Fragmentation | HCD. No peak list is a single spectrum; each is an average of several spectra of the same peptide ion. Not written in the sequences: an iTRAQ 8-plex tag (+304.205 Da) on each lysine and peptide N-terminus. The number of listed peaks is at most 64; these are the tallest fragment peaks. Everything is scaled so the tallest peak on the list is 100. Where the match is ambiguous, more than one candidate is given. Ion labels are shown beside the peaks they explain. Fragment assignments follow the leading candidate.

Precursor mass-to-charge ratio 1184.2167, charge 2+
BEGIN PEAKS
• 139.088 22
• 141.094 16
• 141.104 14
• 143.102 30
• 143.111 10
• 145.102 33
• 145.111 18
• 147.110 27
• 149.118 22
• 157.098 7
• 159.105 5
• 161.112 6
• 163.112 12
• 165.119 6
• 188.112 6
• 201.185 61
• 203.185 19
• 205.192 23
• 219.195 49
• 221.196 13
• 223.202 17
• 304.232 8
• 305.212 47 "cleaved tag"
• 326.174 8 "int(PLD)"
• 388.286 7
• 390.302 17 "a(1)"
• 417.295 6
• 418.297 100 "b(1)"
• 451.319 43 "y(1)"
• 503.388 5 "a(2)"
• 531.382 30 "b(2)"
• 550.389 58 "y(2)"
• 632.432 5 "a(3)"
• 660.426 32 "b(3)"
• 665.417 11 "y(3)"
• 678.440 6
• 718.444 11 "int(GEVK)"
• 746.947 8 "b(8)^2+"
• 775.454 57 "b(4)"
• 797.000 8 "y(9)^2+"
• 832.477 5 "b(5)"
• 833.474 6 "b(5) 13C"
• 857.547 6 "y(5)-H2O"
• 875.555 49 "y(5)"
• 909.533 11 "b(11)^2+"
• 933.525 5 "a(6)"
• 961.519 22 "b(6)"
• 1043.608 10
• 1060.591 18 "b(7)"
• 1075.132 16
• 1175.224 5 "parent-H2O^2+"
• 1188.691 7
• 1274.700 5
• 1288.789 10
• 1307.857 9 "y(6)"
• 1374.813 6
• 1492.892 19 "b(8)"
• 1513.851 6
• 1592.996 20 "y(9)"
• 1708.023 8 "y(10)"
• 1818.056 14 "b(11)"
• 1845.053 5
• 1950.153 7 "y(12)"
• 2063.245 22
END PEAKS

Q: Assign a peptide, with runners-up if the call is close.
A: ILEN[Deamidated]GEVKPLDVK
Confidence: confident

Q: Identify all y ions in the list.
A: y1, y2, y3, y5, y6, y9, y10 and y12.

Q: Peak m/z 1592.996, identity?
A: Assignment for m/z 1592.996: y(9), i.e. the last 9 residues (GEVKPLDVK), charge 1+.

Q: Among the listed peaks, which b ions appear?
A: b1, b2, b3, b4, b5, b6, b7, b8 and b11.